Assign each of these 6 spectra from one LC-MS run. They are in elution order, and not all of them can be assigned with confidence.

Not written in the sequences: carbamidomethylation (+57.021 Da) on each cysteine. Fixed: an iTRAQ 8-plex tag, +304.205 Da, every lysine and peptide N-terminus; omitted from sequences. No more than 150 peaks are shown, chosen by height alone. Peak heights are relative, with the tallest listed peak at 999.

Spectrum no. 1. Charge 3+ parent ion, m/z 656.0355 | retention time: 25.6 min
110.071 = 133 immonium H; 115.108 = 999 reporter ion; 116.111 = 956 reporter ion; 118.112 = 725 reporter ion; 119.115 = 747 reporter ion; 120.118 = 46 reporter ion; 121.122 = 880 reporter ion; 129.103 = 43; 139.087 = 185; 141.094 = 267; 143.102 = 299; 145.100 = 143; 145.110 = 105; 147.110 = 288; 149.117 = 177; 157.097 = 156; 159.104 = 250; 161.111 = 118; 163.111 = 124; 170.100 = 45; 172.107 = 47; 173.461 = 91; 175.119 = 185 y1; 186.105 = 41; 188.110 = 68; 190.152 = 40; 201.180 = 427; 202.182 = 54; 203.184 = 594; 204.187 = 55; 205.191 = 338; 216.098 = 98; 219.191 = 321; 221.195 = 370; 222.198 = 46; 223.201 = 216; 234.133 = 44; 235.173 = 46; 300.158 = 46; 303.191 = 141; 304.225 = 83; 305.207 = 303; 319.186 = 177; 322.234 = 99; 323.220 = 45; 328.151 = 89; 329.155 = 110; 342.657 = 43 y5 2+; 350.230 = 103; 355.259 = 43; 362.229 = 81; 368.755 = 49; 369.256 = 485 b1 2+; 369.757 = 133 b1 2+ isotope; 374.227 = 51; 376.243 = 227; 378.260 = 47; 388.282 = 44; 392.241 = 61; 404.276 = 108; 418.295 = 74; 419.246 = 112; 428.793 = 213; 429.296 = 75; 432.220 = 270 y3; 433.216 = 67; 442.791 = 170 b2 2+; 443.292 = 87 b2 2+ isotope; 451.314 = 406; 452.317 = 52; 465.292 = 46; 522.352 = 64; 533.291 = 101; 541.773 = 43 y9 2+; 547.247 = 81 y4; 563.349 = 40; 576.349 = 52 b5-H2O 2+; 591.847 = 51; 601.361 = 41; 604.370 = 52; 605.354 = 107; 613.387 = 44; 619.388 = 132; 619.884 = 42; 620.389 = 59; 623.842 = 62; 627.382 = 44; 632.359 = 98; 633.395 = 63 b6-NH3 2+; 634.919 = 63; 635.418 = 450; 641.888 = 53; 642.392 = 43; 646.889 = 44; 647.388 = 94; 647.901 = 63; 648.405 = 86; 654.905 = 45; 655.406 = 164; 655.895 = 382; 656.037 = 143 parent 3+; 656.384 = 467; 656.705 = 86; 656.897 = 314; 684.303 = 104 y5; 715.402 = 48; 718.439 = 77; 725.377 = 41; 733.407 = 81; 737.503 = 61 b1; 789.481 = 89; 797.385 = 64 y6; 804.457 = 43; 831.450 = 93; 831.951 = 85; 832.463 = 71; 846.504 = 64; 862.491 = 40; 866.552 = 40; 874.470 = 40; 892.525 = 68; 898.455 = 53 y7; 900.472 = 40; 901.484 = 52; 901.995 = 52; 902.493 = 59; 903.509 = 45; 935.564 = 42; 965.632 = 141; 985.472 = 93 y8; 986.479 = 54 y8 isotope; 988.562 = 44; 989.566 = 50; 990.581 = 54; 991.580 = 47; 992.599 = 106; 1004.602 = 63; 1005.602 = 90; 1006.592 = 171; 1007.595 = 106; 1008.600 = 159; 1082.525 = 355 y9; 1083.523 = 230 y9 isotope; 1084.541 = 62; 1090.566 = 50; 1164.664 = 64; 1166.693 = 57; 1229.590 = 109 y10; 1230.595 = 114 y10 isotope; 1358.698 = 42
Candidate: KFPSTLHDQER, probability 99%
PTMs: only the fixed ones; Calculated monoisotopic mass: 1965.0893 Da; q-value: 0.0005; Measured neutral mass: 1965.085 Da; Order taken from the database: Q9-E10

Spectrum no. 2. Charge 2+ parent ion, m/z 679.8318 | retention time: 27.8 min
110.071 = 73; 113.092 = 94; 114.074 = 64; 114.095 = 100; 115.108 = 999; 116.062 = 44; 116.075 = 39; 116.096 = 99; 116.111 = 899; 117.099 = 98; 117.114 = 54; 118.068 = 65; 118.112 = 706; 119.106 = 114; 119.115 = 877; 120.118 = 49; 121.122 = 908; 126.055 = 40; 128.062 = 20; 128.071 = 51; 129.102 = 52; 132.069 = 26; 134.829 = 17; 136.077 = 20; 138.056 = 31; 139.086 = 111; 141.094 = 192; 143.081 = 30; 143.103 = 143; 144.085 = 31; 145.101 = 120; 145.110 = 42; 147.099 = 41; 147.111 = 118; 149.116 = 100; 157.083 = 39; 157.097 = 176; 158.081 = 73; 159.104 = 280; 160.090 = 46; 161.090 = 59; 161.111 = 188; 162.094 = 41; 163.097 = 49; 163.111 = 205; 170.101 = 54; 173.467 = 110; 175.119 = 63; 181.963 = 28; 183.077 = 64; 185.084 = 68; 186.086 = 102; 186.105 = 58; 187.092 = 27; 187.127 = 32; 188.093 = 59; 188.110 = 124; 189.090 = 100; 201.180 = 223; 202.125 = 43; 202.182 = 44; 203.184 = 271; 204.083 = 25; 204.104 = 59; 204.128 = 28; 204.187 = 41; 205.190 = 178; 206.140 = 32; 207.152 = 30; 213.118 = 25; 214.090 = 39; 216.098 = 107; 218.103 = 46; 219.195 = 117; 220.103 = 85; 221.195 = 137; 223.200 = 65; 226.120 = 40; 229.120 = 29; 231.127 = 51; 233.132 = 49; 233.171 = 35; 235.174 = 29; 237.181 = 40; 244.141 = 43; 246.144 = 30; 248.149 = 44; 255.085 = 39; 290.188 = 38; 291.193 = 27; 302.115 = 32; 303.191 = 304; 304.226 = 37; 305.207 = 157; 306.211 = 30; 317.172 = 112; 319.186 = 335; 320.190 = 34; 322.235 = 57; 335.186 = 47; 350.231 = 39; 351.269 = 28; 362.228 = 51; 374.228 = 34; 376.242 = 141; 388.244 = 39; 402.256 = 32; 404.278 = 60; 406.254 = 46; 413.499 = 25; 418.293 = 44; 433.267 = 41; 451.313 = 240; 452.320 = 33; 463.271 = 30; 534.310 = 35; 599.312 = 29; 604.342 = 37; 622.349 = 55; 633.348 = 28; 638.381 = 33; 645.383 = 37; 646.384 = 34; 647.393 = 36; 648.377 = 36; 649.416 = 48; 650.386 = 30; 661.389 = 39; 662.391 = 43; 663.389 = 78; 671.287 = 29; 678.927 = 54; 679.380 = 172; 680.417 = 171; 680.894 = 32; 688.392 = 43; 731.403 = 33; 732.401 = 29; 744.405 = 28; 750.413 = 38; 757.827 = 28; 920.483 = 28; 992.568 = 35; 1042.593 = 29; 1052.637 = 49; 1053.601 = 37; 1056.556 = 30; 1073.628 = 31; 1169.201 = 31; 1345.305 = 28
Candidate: unknown
Measured neutral mass: 1357.649 Da

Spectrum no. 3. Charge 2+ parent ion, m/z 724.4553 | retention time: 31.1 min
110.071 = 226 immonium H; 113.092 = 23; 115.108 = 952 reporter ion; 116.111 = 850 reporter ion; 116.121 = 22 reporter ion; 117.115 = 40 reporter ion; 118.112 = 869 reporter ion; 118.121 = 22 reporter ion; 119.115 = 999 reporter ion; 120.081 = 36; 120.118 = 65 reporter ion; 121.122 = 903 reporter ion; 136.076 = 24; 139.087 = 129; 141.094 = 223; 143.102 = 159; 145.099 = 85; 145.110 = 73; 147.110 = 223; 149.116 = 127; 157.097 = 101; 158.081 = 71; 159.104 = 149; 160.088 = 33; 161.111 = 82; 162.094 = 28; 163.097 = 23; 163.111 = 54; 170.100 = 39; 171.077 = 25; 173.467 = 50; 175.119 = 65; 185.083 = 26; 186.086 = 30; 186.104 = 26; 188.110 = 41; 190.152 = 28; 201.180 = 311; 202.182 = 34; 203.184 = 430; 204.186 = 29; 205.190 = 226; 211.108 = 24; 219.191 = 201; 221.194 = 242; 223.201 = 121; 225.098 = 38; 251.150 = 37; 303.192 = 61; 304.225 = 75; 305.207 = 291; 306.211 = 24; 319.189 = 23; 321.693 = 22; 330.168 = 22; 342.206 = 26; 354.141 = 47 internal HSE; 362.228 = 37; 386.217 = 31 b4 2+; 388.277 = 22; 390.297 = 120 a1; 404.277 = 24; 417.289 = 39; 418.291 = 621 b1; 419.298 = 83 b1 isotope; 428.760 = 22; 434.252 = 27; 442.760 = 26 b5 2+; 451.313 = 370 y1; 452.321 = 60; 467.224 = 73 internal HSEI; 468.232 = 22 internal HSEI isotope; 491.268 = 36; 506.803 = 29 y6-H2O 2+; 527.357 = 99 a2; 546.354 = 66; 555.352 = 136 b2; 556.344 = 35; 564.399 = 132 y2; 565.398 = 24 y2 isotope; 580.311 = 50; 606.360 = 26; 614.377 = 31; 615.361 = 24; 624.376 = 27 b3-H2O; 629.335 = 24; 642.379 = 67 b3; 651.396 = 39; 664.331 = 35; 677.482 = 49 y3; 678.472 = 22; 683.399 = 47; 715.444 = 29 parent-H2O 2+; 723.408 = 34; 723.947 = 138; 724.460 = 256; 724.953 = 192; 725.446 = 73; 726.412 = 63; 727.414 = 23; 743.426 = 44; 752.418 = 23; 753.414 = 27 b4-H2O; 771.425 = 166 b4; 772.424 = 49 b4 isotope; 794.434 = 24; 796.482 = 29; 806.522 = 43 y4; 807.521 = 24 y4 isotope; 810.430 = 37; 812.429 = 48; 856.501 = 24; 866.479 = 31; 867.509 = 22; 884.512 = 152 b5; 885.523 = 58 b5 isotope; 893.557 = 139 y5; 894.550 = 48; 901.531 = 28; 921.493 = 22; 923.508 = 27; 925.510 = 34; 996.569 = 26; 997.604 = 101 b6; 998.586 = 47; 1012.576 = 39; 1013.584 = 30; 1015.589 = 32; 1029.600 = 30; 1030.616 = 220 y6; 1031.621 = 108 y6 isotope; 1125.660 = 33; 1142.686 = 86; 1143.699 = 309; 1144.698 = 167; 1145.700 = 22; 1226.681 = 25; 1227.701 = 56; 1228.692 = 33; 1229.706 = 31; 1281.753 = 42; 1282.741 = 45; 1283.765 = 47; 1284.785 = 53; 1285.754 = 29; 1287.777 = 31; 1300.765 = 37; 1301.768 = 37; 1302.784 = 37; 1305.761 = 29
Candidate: IHSEILK, probability 98%
PTMs: only the fixed ones; Calculated monoisotopic mass: 1446.9020 Da; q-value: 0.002; Measured neutral mass: 1446.896 Da; Order taken from the database: none

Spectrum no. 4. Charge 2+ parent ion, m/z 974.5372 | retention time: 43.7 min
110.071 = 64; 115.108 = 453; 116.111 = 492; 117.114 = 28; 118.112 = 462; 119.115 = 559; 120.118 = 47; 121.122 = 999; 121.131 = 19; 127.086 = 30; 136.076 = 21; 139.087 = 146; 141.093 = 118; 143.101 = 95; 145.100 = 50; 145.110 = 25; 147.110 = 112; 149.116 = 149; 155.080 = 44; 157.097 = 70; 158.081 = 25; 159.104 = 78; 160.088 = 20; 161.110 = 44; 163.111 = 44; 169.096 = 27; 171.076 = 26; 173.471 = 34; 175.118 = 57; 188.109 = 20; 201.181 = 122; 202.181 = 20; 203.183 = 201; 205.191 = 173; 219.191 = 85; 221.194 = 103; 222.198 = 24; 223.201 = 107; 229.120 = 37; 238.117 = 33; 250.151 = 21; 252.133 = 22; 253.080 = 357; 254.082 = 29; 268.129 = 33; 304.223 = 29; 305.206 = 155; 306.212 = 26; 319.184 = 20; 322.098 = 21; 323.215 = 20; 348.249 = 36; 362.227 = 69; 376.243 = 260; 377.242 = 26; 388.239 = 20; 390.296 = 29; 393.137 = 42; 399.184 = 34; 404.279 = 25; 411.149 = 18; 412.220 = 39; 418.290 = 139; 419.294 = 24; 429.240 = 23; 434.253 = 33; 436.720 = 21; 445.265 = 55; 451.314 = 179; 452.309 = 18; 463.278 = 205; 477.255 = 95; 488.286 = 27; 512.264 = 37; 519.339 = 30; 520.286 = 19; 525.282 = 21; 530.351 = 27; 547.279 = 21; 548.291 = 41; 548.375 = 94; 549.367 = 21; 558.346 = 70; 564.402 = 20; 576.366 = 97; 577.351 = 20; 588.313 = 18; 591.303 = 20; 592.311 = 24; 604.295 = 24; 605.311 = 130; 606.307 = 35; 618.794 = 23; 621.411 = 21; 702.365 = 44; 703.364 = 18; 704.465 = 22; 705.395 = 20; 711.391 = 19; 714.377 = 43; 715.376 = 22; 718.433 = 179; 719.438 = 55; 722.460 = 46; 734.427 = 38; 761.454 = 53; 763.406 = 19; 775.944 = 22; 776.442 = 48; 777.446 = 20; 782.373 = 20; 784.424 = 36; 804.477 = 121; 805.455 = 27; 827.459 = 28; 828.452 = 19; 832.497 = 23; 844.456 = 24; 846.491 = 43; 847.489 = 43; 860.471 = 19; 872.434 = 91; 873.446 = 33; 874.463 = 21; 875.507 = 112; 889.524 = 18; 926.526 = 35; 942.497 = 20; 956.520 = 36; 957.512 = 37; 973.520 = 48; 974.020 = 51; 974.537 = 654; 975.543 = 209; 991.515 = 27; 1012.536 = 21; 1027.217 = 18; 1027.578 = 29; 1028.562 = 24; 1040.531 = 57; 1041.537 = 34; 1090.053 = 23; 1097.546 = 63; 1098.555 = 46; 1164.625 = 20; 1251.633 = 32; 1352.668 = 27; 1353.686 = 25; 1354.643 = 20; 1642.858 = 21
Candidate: no reliable match
Measured neutral mass: 1947.060 Da

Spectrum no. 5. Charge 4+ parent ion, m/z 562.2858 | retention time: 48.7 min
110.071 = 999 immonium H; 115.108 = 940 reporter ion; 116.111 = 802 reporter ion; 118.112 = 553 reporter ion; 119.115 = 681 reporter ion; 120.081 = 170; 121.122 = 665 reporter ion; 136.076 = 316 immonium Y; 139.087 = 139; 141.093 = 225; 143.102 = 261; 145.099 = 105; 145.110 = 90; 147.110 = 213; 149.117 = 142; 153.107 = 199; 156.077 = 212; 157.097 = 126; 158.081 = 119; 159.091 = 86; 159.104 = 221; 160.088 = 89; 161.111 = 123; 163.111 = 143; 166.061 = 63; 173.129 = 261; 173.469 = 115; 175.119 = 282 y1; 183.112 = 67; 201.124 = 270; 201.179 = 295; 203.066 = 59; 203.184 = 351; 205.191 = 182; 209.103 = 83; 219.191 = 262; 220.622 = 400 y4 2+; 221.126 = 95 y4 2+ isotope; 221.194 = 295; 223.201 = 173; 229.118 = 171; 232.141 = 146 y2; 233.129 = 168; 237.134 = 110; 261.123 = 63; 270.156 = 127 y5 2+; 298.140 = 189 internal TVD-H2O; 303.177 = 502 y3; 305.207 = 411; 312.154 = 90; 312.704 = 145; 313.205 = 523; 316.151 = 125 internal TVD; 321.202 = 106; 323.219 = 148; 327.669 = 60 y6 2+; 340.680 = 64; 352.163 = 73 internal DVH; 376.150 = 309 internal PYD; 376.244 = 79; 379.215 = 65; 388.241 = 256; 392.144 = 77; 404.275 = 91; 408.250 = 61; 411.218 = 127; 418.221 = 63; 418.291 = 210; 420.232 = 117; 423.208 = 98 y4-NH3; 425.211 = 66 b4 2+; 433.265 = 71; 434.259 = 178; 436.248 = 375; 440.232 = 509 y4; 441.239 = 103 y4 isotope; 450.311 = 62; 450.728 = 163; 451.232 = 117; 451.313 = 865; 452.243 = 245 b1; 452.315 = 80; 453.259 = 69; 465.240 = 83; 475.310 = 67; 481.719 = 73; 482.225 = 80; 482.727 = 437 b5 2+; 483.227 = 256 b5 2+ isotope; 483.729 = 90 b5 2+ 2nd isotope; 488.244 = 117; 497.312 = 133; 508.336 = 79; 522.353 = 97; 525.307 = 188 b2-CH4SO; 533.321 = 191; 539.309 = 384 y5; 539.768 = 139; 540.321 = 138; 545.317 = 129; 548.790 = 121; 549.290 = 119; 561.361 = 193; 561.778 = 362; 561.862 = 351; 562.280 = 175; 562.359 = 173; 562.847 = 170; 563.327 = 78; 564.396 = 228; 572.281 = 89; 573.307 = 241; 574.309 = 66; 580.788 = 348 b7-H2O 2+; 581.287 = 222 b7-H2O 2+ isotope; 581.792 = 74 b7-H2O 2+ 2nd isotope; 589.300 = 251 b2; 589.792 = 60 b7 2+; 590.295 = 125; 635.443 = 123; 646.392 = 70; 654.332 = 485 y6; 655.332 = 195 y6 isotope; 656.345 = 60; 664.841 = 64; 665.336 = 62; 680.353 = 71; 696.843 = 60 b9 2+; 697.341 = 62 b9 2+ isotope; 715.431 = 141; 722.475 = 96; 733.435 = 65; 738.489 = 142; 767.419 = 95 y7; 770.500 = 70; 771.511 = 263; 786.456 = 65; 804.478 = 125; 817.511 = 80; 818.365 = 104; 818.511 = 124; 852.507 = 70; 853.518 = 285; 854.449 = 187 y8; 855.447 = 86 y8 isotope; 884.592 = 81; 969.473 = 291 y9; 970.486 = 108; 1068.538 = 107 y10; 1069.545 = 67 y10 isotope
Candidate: M(+15.99)HPYDLTVDSLDVHAGR, probability 98%
PTMs: oxidation on M1; Calculated monoisotopic mass: 2245.1104 Da; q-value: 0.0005; Measured neutral mass: 2245.114 Da; Order taken from the database: P3-Y4, L6-T7

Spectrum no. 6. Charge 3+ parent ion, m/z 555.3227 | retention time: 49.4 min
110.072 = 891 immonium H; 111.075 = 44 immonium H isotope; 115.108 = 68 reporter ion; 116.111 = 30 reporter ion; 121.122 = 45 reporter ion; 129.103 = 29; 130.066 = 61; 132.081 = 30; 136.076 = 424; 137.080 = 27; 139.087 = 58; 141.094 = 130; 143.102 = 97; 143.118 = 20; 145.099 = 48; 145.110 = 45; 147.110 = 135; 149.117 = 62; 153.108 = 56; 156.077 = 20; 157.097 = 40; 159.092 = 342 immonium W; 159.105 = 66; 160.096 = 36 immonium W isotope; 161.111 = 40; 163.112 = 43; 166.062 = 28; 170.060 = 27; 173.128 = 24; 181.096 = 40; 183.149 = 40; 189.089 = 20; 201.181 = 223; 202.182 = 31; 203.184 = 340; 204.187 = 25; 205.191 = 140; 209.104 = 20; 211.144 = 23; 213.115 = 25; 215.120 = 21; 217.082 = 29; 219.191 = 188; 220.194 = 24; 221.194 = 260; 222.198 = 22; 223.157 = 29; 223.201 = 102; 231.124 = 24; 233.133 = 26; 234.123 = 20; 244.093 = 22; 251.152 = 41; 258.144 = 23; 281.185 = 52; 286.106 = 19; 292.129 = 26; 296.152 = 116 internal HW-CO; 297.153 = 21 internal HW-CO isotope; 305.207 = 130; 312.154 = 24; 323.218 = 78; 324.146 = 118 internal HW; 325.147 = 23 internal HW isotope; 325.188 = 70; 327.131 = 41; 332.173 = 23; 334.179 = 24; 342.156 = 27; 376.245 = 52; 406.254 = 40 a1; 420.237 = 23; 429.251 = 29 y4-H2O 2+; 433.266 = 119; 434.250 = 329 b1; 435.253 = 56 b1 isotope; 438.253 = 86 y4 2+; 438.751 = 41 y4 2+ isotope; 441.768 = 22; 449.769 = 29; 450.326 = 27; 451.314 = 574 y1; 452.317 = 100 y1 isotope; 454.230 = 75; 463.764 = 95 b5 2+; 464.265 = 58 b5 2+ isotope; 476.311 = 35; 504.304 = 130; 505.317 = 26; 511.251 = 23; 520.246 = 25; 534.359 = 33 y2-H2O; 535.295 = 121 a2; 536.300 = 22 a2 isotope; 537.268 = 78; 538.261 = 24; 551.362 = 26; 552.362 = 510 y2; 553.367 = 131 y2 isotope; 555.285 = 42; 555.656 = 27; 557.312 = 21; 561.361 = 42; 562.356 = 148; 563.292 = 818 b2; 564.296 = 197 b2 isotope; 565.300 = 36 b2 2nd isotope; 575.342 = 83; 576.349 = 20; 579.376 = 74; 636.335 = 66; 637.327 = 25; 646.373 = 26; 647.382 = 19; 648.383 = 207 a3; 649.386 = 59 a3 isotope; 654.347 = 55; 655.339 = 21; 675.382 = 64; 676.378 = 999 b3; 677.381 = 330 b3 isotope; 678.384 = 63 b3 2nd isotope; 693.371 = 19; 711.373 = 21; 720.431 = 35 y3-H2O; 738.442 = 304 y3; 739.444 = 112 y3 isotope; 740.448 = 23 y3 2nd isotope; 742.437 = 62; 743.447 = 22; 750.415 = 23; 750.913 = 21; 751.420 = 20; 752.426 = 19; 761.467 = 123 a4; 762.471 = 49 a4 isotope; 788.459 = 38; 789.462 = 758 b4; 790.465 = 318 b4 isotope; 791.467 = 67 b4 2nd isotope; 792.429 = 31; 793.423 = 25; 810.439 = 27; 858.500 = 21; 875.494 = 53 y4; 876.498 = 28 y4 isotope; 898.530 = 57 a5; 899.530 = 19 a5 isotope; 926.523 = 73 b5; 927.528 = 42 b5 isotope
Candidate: EELLHWTK, probability 99%
PTMs: only the fixed ones; Calculated monoisotopic mass: 1662.9555 Da; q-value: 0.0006; Measured neutral mass: 1662.946 Da; Order taken from the database: none

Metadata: Species: Sus scrofa domesticus. Sample details: run type: fraction series; strain: Duroc x Landrace x Large White crossbred; material: longissimus dorsi skeletal muscle; multiplexed diets: control (1.31% lysine), lysine deficiency (0.83% lysine), lysine rescue, pooled reference; fraction: 14. Digested with trypsin. Precursors were fragmented using HCD; instrument: Orbitrap Fusion.